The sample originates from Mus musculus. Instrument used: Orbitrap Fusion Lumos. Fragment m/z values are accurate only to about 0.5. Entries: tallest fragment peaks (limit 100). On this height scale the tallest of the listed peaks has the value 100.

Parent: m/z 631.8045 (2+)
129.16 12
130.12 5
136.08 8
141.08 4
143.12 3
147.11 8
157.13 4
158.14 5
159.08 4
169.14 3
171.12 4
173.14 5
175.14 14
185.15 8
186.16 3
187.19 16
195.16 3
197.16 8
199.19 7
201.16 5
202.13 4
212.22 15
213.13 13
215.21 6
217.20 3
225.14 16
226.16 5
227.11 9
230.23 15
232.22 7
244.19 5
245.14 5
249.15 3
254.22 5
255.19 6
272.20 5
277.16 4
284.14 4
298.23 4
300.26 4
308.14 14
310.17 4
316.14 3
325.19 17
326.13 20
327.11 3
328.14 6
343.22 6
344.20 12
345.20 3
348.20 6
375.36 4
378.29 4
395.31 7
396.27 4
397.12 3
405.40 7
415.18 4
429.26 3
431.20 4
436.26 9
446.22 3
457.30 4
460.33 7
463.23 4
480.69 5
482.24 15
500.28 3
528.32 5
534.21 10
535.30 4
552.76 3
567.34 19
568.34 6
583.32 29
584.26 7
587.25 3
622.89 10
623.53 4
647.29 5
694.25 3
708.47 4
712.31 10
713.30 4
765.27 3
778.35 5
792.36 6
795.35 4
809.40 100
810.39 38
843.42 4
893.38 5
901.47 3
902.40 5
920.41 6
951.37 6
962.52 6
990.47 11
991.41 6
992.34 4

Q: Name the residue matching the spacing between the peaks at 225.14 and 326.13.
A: The two peaks differ by 100.99; this matches threonine (T), residue mass 101.05.

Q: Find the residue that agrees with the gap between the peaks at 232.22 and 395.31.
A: The two peaks differ by 163.09; this matches tyrosine (Y), residue mass 163.06.

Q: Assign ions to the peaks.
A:
- y1 +R, 175.14
- y2 +G, 232.22
- y3 +Y, 395.31
- y4 +S, 482.24
- y5 +T, 583.32
- y6 +E, 712.31
- y7 +P, 809.40
- b2 +(-nh3)-QL, 225.14
- b3 +T, 326.13
- y1-18, 157.13
- y1-17, 158.14
- y7-17, 792.36
- y8-17, 920.41
- y10-18^2+, 567.34
- b3-18, 308.14
- b4-18, 436.26
- b5-17, 534.21
- a2, 197.16
- a3, 298.23
- precursor-18^2+, 622.89
- Y immonium, 136.08
- b5-17 M+1, 535.30
- y5 M+1, 584.26
- y6 M+1, 713.30
- y7 M+1, 810.39

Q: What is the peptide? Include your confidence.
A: (-nh3)-QLTQPETSYGR (very strong)